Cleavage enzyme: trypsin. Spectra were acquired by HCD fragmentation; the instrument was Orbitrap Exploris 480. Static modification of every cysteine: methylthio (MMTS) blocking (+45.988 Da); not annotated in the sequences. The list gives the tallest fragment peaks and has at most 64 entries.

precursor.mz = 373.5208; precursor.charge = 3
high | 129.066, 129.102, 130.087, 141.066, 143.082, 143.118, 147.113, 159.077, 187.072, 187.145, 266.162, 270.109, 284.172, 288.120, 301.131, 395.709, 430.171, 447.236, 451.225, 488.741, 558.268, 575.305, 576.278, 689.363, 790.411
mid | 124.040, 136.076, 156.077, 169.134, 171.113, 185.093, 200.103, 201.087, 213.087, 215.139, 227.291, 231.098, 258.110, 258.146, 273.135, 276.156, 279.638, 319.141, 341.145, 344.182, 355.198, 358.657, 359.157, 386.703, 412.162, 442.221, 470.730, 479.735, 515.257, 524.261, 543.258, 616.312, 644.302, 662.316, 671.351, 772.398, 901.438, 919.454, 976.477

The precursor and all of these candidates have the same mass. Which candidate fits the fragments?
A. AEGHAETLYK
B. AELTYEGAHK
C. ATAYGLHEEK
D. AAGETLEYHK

D; AAGETLEYHK. The number of matched b and y ions is 4 for A, 4 for B, 3 for C and 13 for D.

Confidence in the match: confident, 99%
Fragment matches:
- 147.113: y1
- 284.172: y2
- 447.236: y3
- 576.278: y4
- 689.363: y5
- 790.411: y6
- 395.709: y6^2+
- 919.454: y7
- 976.477: y8
- 488.741: y8^2+
- 524.261: y9^2+
- 143.082: b2
- 200.103: b3
- 129.102: y1-H2O
- 130.087: y1-NH3
- 266.162: y2-H2O
- 558.268: y4-H2O
- 279.638: y4-H2O^2+
- 671.351: y5-H2O
- 772.398: y6-H2O
- 386.703: y6-H2O^2+
- 901.438: y7-H2O
- 451.225: y7-H2O^2+
- 479.735: y8-H2O^2+
- 515.257: y9-H2O^2+
- 129.066: int(AG)
- 159.077: int(GE-CO)
- 187.072: int(GE)
- 187.145: int(TL-CO)
- 213.087: int(ET-H2O)
- 215.139: int(TL)
- 231.098: int(ET)
- 258.110: int(AGE)
- 270.109: int(GET-H2O)
- 273.135: int(YH-CO)
- 288.120: int(GET)
- 301.131: int(YH)
- 344.182: int(ETL)
- 359.157: int(AGET)
- 412.162: int(EYH-H2O)
- 430.171: int(EYH)
- 543.258: int(LEYH)
- 136.076: imm Y